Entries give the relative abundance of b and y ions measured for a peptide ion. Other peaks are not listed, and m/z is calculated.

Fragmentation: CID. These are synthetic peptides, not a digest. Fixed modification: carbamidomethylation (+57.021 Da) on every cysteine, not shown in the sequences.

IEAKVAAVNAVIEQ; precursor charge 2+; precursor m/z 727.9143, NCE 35
243.134 / 0.040 b2;
276.119 / 0.130 y2;
314.171 / 0.030 b3;
342.208 / 0.030 b7^2+;
389.203 / 0.240 y3;
442.266 / 0.050 b4;
448.764 / 0.030 b9^2+;
484.282 / 0.140 b10^2+;
488.271 / 0.100 y4;
533.816 / 0.200 b11^2+;
541.334 / 0.140 b5;
559.309 / 0.120 y5;
571.332 / 0.030 y11^2+;
590.358 / 0.190 b12^2+;
606.851 / 0.090 y12^2+;
612.372 / 0.310 b6;
654.880 / 0.270 b13^2+;
671.372 / 0.210 y13^2+;
673.352 / 0.620 y6;
683.409 / 0.320 b7;
772.420 / 0.150 y7;
782.477 / 1.000 b8;
843.457 / 0.180 y8;
896.520 / 0.180 b9;
914.494 / 0.090 y9;
967.557 / 0.180 b10;
1013.563 / 0.050 y10;
1066.625 / 0.680 b11;
1179.710 / 0.770 b12;
1212.695 / 0.050 y12;
1308.752 / 0.300 b13

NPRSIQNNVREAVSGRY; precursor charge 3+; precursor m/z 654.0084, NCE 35
284.664 / 0.133 b5^2+;
368.204 / 0.067 b3;
395.204 / 0.067 y3;
455.236 / 0.067 b4;
462.736 / 0.067 b8^2+;
469.246 / 0.133 y8^2+;
482.236 / 0.267 y4;
518.780 / 0.133 y9^2+;
568.320 / 0.267 b5;
575.802 / 0.133 y10^2+;
581.304 / 0.333 y5;
590.321 / 0.200 b10^2+;
632.823 / 0.333 y11^2+;
690.361 / 0.067 b12^2+;
696.379 / 0.400 b6;
739.895 / 0.400 b13^2+;
753.395 / 0.200 y13^2+;
781.384 / 0.333 y7;
783.411 / 0.267 b14^2+;
796.911 / 1.000 y14^2+;
810.422 / 0.067 b7;
811.922 / 0.267 b15^2+;
924.465 / 0.133 b8

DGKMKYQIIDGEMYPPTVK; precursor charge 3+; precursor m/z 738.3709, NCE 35
246.181 / 0.020 y2;
301.151 / 0.030 b3;
347.229 / 0.020 y3;
352.703 / 0.010 y6^2+;
418.223 / 0.040 y7^2+;
426.208 / 0.030 b7^2+;
432.191 / 0.050 b4;
444.282 / 0.080 y4;
482.744 / 0.170 y8^2+;
511.255 / 0.040 y9^2+;
539.292 / 0.300 b9^2+;
541.334 / 1.000 y5;
560.286 / 0.090 b5;
568.768 / 0.050 y10^2+;
596.805 / 0.240 b10^2+;
625.316 / 0.150 b11^2+;
681.852 / 0.380 y12^2+;
689.837 / 0.470 b12^2+;
704.398 / 0.630 y6;
723.349 / 0.110 b6;
755.357 / 0.280 b13^2+;
827.413 / 0.100 y14^2+;
835.438 / 0.410 y7;
836.889 / 0.490 b14^2+;
851.408 / 0.090 b7;
885.415 / 0.070 b15^2+;
891.461 / 0.110 y15^2+;
933.942 / 0.030 b16^2+;
956.981 / 0.060 y16^2+;
964.492 / 0.260 b8;
984.466 / 0.090 b17^2+;
1021.029 / 0.040 y17^2+;
1021.502 / 0.340 y9;
1034.000 / 0.120 b18^2+;
1049.539 / 0.030 y18^2+;
1077.576 / 0.060 b9;
1136.529 / 0.440 y10;
1192.603 / 0.010 b10;
1249.625 / 0.090 b11;
1362.697 / 0.020 y12;
1378.667 / 0.020 b12

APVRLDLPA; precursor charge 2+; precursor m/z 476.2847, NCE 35
169.097 / 0.010 b2;
187.108 / 0.540 y2;
300.192 / 0.080 y3;
383.235 / 0.030 b7^2+;
424.267 / 0.020 b4;
431.761 / 0.430 b8^2+;
440.766 / 0.110 y8^2+;
537.351 / 0.020 b5;
652.378 / 0.120 b6;
684.404 / 0.020 y6;
765.462 / 1.000 b7;
783.472 / 0.030 y7;
862.515 / 0.030 b8

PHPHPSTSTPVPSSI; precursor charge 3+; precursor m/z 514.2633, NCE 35
403.219 / 0.310 y4;
502.287 / 0.190 y5;
569.786 / 1.000 b11^2+;
618.312 / 0.010 b12^2+;
653.315 / 0.010 b6;
661.828 / 0.020 b13^2+;
705.344 / 0.070 b14^2+

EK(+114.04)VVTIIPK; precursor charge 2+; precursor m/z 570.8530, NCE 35
244.166 / 1.000 y2;
357.250 / 0.480 y3;
372.188 / 0.110 b2;
385.263 / 0.010 y7^2+;
449.274 / 0.010 b7^2+;
470.334 / 0.100 y4;
471.256 / 0.130 b3;
497.800 / 0.050 b8^2+;
506.332 / 0.110 y8^2+;
571.381 / 0.020 y5;
670.450 / 0.480 y6;
671.372 / 0.140 b5;
769.518 / 0.550 y7;
784.456 / 0.080 b6;
897.540 / 0.250 b7;
994.593 / 0.030 b8

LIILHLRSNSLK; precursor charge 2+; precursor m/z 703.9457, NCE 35
227.175 / 0.240 b2;
260.197 / 0.060 y2;
340.259 / 0.300 b3;
347.229 / 0.070 y3;
409.248 / 0.010 y7^2+;
453.344 / 0.070 b4;
461.272 / 0.080 y4;
473.813 / 0.020 b8^2+;
477.778 / 0.220 y8^2+;
530.835 / 0.150 b9^2+;
534.320 / 0.400 y9^2+;
548.304 / 0.170 y5;
574.351 / 0.360 b10^2+;
590.402 / 1.000 b5;
630.893 / 0.380 b11^2+;
647.404 / 0.150 y11^2+;
817.489 / 0.530 y7;
859.588 / 0.160 b7;
946.620 / 0.030 b8;
954.548 / 0.890 y8;
1060.663 / 0.110 b9;
1067.632 / 0.370 y9;
1147.695 / 0.060 b10;
1180.716 / 0.200 y10;
1260.779 / 0.230 b11

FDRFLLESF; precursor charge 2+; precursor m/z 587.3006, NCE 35
166.086 / 0.060 y1;
253.118 / 0.610 y2;
382.161 / 0.270 y3;
396.724 / 0.040 b6^2+;
419.204 / 0.030 b3;
461.245 / 0.210 b7^2+;
495.245 / 0.350 y4;
504.761 / 0.650 b8^2+;
513.766 / 0.170 y8^2+;
566.272 / 0.090 b4;
608.329 / 0.050 y5;
679.356 / 0.290 b5;
755.397 / 0.030 y6;
792.440 / 0.610 b6;
911.499 / 0.010 y7;
921.483 / 1.000 b7;
1008.515 / 0.510 b8